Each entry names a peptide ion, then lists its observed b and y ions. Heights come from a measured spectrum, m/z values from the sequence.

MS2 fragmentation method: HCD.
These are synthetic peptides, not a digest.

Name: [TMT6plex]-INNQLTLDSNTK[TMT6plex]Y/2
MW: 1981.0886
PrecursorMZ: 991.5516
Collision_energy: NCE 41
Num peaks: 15
343.254 999 b1
457.297 679 b2
539.339 440 y2
571.340 659 b3
640.387 230 y3
699.399 929 b4
754.430 130 y4
812.483 390 b5
841.462 420 y5
913.530 230 b6
956.489 130 y6
1026.615 70 b7
1069.573 100 y7
1141.641 140 b8
1170.620 150 y8

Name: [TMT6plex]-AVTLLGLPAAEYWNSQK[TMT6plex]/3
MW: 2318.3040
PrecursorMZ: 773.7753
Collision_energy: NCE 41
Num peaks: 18
301.207 110 b1
376.276 370 y1
400.276 150 b2
501.323 330 b3
504.334 160 y2
591.366 280 y3
614.407 460 b4
705.409 300 y4
727.492 280 b5
784.513 999 b6
891.489 150 y5
897.597 420 b7
1054.552 60 y6
1065.687 10 b9
1183.594 20 y7
1254.632 20 y8
1265.767 20 b11
1422.721 10 y10

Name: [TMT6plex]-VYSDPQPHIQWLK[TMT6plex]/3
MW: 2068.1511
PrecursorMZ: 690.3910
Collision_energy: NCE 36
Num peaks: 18
329.239 91 b1
376.276 436 y1
489.360 200 y2
492.302 36 b2
527.324 36 y6^2+
575.850 254 y7^2+
577.296 145 b8^2+
579.334 36 b3
633.838 36 b9^2+
675.439 272 y3
688.406 91 y9^2+
694.361 999 b4
697.867 36 b10^2+
803.498 272 y4
916.582 218 y5
919.472 400 b6
1053.641 36 y6
1150.693 127 y7

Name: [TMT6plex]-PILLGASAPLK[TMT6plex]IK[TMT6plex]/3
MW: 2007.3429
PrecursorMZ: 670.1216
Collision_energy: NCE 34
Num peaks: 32
327.223 40 b1
376.276 659 y1
423.812 130 y3^2+
440.307 659 b2
480.355 20 y4^2+
489.360 350 y2
528.881 999 y5^2+
553.391 829 b3
564.399 210 y6^2+
607.915 200 y7^2+
643.434 110 y8^2+
666.475 440 b4
671.945 579 y9^2+
723.497 340 b5
728.487 440 y10^2+
760.502 240 b11^2+
785.029 370 y11^2+
794.534 310 b6
817.044 110 b12^2+
841.571 90 y12^2+
846.618 190 y3
881.566 350 b7
952.603 260 b8
959.702 90 y4
1056.755 679 y5
1127.792 130 y6
1162.740 40 b10
1214.824 170 y7
1285.861 60 y8
1342.882 300 y9
1455.966 120 y10
1569.050 40 y11

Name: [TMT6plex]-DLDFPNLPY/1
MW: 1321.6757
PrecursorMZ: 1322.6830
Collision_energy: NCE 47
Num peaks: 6
279.134 70 y2
345.197 819 b1
458.281 200 b2
573.308 999 b3
720.377 40 b4
817.429 10 b5

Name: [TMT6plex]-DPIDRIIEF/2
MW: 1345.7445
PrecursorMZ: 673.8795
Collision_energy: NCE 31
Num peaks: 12
166.086 40 y1
295.129 30 y2
345.197 709 b1
413.735 130 b5^2+
442.250 10 b2
470.277 50 b6^2+
526.819 90 b7^2+
555.334 110 b3
591.340 320 b8^2+
670.361 280 b4
677.398 280 y5
1002.562 999 y8

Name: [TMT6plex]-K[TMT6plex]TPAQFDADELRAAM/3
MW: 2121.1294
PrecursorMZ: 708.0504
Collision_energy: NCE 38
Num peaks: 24
150.058 139 y1
221.095 83 y2
294.218 278 b1^2+
344.742 527 b2^2+
428.786 500 b4^2+
448.234 83 y4
492.816 860 b5^2+
561.318 638 y5
566.350 166 b6^2+
587.428 305 b1
623.863 999 b7^2+
659.382 250 b8^2+
688.476 111 b2
690.360 638 y6
716.895 833 b9^2+
781.417 527 b10^2+
805.387 139 y7
837.959 139 b11^2+
856.566 139 b4
876.424 666 y8
991.451 278 y9
1138.520 305 y10
1266.578 139 y11
1434.668 139 y13

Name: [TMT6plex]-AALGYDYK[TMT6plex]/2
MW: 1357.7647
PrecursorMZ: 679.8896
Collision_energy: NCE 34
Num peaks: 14
301.207 629 b1
372.244 799 b2
376.276 460 y1
485.328 589 b3
539.339 999 y2
542.350 310 b4
654.366 260 y3
705.413 170 b5
817.429 150 y4
820.440 779 b6
874.451 579 y5
983.504 90 b7
987.535 250 y6
1058.572 270 y7

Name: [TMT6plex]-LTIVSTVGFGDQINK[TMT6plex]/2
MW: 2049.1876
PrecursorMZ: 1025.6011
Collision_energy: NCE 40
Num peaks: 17
343.254 729 b1
376.276 539 y1
444.302 999 b2
490.319 470 y2
557.386 649 b3
603.403 140 y3
656.454 360 b4
731.461 240 y4
743.486 170 b5
844.534 90 b6
846.488 70 y5
903.510 130 y6
943.603 60 b7
1000.624 90 b8
1050.578 60 y7
1107.600 150 y8
1206.668 70 y9

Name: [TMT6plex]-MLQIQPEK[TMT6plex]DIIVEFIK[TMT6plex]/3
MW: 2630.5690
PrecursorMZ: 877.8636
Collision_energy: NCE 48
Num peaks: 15
361.211 909 b1
376.276 729 y1
474.295 609 b2
489.360 170 y2
602.353 999 b3
636.428 180 y3
715.437 240 b4
765.471 80 y4
771.442 240 b9^2+
827.984 50 b10^2+
843.496 210 b5
864.539 80 y5
940.549 50 b6
977.623 40 y6
1069.591 40 b7

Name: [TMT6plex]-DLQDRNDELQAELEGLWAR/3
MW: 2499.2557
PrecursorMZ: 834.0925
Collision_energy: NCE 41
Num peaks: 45
175.119 999 y1
246.156 190 y2
345.197 679 b1
429.238 150 b5^2+
432.235 180 y3
458.281 320 b2
486.259 100 b6^2+
543.773 949 b7^2+
545.319 50 y4
586.340 430 b3
602.341 799 y5
608.294 470 b8^2+
664.836 230 b9^2+
701.367 599 b4
728.865 629 b10^2+
731.383 250 y6
764.384 370 b11^2+
765.383 80 y13^2+
828.905 779 b12^2+
844.468 400 y7
885.447 180 b13^2+
900.455 180 y15^2+
949.968 150 b14^2+
957.969 20 y16^2+
971.511 20 b6
973.510 230 y8
978.479 220 b15^2+
1021.998 20 y17^2+
1035.021 20 b16^2+
1044.547 390 y9
1078.540 210 y18^2+
1086.538 100 b7
1128.061 10 b17^2+
1163.579 50 b18^2+
1172.606 350 y10
1215.580 50 b8
1285.690 170 y11
1328.664 40 b9
1414.733 170 y12
1456.723 20 b10
1527.760 20 b11
1529.759 30 y13
1643.802 40 y14
1656.803 20 b12
1898.929 10 b14